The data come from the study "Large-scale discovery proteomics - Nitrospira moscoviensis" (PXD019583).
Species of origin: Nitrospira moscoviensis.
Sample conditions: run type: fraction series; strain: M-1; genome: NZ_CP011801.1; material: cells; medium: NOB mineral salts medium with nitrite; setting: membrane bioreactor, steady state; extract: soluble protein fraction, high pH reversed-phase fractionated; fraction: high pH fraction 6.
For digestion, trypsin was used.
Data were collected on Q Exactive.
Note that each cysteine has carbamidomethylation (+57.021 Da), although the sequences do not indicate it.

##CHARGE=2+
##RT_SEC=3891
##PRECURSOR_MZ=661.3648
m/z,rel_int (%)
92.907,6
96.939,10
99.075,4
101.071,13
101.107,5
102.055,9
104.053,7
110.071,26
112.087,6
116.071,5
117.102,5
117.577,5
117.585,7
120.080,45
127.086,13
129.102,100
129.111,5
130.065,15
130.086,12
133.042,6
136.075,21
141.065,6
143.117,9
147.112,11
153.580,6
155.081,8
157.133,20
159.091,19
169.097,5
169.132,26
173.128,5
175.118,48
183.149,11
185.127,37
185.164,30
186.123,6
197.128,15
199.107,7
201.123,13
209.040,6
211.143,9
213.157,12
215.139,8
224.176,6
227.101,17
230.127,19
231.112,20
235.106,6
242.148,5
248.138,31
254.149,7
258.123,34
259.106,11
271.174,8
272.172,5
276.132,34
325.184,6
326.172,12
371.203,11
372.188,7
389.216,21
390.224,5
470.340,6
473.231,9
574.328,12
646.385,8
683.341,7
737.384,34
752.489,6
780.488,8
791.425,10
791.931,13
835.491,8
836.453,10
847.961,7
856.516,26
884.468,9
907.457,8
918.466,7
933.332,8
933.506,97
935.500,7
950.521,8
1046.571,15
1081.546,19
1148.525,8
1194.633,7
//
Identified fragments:
mz,ion
101.071,a1+
112.087,imm(R-NH3)
120.080,imm(F)
129.111,imm(R)
136.075,imm(Y)
175.118,y1+
248.138,a2+
258.123,b2-H2O+
259.106,b2-NH3+
271.174,y2-NH3+
276.132,b2+
371.203,b3-H2O+
372.188,b3-NH3+
389.216,b3+
574.328,y6+
737.384,y7+
836.453,y8+
933.506,y9+
Matches:
#1 QFLPVYAGSAIR [very strong, 99%]
Chemical formula: C62H96N16O16 | Calculated monoisotopic mass: 1320.7190 Da | Precursor mass error: -3.0 ppm | Share of listed intensity explained: 35% | Source protein: Elongation factor G (fusA, A0A0K2GC98) | Organism: Nitrospira moscoviensis | Neutral mass: 1320.715 Da | Residues the ladder does not order: Q1-F2, A7-I11